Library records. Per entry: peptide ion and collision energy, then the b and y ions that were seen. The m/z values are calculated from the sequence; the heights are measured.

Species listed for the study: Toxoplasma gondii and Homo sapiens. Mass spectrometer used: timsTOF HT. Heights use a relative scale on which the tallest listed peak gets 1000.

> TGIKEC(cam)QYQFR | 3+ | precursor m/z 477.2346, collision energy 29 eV
> 272.16 579 <b3>
> 322.19 579 <y2>
> 451.20 316 <y6^2>
> 529.30 460 <b5>
> 579.77 592 <y8^2>
> 613.31 460 <y4>
> 636.31 1000 <y9^2>
> 664.82 724 <y10^2>
> 741.37 421 <y5>
> 817.39 421 <b7>
> 901.40 355 <y6>
> 1030.44 513 <y7>

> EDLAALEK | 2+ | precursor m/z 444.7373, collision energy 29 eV
> 276.16 673 <y2>
> 389.24 428 <y3>
> 460.28 959 <y4>
> 500.24 571 <b5>
> 531.31 1000 <y5>
> 613.32 428 <b6>
> 644.40 531 <y6>
> 759.42 224 <y7>

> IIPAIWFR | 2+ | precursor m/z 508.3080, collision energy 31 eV
> 322.19 500 <y2>
> 508.27 556 <y3>
> 621.35 852 <y4>
> 692.39 722 <y5>
> 789.44 1000 <y6>
> 902.52 926 <y7>

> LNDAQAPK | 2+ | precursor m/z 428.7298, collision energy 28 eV
> 244.17 725 <y2>
> 315.20 464 <y3>
> 343.16 507 <b3>
> 414.20 507 <b4>
> 443.26 812 <y4>
> 514.30 420 <y5>
> 629.33 971 <y6>
> 743.37 1000 <y7>

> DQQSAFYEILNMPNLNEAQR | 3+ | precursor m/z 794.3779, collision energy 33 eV
> 471.24 1000 <y8^2>
> 617.30 567 <y5>
> 650.33 583 <y11^2>
> 677.29 700 <b6>
> 706.87 583 <y12^2>
> 730.38 617 <y6>
> 840.35 467 <b7>
> 941.48 667 <y8>
> 969.39 667 <b8>
> 1082.48 417 <b9>
> 1195.56 617 <b10>
> 1309.61 417 <b11>
> 1412.73 383 <y12>

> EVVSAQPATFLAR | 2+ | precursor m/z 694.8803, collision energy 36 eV
> 328.19 1000 <b3>
> 415.22 518 <b4>
> 607.36 857 <y5>
> 678.39 661 <y6>
> 775.45 554 <y7>
> 1061.57 982 <y10>
> 1160.64 750 <y11>

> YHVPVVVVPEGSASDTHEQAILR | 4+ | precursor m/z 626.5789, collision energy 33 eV
> 301.13 202 <b2>
> 348.20 298 <b6^2>
> 400.20 403 <b3>
> 472.32 266 <y4>
> 484.27 298 <y8^2>
> 541.78 371 <y9^2>
> 596.32 298 <b5>
> 620.82 484 <y11^2>
> 664.33 541 <y12^2>
> 692.84 314 <y13^2>
> 695.39 1000 <b6>
> 729.43 185 <y6>
> 757.37 339 <y14^2>
> 794.46 266 <b7>
> 805.89 516 <y15^2>

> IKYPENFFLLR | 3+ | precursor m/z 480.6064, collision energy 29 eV
> 401.29 587 <y3>
> 518.28 1000 <y8^2>
> 520.27 826 <b8^2>
> 548.36 630 <y4>
> 631.34 674 <b5>
> 695.42 891 <y5>
> 809.47 696 <y6>

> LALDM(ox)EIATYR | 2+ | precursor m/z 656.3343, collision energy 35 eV
> 439.23 672 <y3>
> 510.27 638 <y4>
> 560.27 707 <b5>
> 623.35 638 <y5>
> 689.32 535 <b6>
> 752.39 793 <y6>
> 899.43 517 <y7>
> 1014.46 1000 <y8>
> 1127.54 724 <y9>

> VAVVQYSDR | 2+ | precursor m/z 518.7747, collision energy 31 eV
> 377.18 622 <y3>
> 497.31 338 <b5>
> 540.24 608 <y4>
> 668.30 1000 <y5>
> 767.37 500 <y6>
> 866.44 365 <y7>
> 937.47 635 <y8>